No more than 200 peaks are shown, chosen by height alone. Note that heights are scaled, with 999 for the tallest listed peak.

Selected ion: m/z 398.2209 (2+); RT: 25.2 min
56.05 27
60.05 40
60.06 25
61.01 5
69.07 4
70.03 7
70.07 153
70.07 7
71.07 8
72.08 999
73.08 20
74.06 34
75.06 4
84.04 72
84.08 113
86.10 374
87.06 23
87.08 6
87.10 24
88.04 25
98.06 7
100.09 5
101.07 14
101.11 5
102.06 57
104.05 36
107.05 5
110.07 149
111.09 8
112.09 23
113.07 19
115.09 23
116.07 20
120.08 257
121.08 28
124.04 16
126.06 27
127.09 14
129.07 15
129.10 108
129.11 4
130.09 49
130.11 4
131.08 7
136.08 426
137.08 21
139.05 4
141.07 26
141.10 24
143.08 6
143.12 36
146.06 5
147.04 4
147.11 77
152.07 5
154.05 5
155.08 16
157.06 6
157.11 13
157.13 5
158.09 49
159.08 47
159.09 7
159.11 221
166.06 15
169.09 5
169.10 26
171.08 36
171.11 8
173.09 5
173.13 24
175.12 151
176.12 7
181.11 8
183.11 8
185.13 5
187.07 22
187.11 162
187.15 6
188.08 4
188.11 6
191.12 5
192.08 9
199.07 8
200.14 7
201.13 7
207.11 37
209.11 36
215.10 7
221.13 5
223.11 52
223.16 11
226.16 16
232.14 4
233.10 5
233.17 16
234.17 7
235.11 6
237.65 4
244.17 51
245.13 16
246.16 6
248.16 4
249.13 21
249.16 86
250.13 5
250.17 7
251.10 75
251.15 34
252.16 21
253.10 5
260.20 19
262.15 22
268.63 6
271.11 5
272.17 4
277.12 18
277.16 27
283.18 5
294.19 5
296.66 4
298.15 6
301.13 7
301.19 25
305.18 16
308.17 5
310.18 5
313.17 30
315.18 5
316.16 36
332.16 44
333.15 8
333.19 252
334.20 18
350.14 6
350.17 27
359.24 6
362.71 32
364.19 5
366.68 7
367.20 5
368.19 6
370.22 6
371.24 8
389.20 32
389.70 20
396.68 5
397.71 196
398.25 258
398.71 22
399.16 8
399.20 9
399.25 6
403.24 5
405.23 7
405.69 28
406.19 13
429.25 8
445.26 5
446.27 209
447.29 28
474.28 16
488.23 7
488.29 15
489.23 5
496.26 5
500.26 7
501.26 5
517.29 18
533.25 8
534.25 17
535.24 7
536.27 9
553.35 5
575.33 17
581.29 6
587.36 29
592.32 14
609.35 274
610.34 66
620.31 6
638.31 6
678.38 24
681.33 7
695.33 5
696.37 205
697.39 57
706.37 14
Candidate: VSYIASR [0.99]
Chemical formula: C35H58N10O11
Monoisotopic mass: 794.4287 Da
Matched intensity: 49%
Neutral mass: 794.427 Da
Identified fragments: 60.05 immonium S | 72.08 immonium V | 73.08 immonium V 13C | 86.10 immonium L/I | 87.10 immonium L/I 13C | 112.09 immonium R-NH3 | 129.11 immonium R | 131.08 int. AS-CO | 136.08 immonium Y | 137.08 immonium Y 13C | 141.07 int. AS-H2O | 157.11 y1-H2O | 157.13 int. IA-CO | 158.09 y1-NH3 | 159.08 int. AS | 159.11 a2 | 169.10 b2-H2O | 175.12 y1 | 176.12 y1 13C | 185.13 int. IA | 187.11 b2 | 188.11 b2 13C | 223.11 int. SY-CO | 245.13 y2-NH3 | 251.10 int. SY | 262.15 y2 | 315.18 y3-H2O | 316.16 y3-NH3 | 332.16 b3-H2O | 333.19 y3 | 334.20 y3 13C | 350.17 b3 | 429.25 y4-NH3 | 446.27 y4 | 696.37 y6

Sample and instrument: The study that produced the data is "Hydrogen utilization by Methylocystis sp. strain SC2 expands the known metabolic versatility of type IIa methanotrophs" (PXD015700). This one is from Methylocystis hydrogenophila. Sample conditions: strain: SC2; material: cells. Protease used: trypsin. Spectra from Q Exactive.